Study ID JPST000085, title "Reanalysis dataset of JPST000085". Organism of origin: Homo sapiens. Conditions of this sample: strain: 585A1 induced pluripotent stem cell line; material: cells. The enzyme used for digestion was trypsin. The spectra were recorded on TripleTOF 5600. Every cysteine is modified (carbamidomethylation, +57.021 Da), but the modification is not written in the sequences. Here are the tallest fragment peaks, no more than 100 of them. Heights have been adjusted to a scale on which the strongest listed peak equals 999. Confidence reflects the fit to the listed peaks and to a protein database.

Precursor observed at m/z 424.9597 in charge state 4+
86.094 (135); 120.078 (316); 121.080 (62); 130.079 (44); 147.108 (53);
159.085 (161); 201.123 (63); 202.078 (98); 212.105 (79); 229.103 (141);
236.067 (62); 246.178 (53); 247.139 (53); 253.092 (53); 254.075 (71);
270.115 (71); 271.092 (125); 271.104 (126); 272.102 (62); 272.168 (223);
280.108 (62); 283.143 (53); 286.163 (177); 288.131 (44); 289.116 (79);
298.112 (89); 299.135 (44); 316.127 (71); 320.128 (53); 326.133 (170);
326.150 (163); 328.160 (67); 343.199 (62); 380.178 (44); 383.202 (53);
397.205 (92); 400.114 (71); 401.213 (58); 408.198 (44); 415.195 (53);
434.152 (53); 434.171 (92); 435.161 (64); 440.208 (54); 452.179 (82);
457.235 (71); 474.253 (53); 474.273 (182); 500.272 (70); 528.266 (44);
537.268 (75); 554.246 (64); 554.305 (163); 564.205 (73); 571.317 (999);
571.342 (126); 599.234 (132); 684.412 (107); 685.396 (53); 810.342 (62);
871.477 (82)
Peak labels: 86.094 imm L/I, 120.078 imm F, 121.080 imm F 13C, 202.078 b2, 212.105 internal PN, 246.178 y2, 271.104 b3-H2O, 286.163 y5(2+), 289.116 b3, 326.150 internal PNN, 328.160 internal NNV, 343.199 y3-NH3, 434.171 b4-H2O, 452.179 b4, 457.235 y4-NH3, 474.273 y4, 500.272 y8(2+), 571.317 y5, 684.412 y6, 810.342 b7-NH3
Putative IDs:
1) NSSYFVEWIPNNVK [secure]
Modified residues: none
Chemical formula: C79H113N19O23
Precursor mass error: -9.4 ppm
Intensity explained: 49%
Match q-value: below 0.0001
Observed mass: 1695.810 Da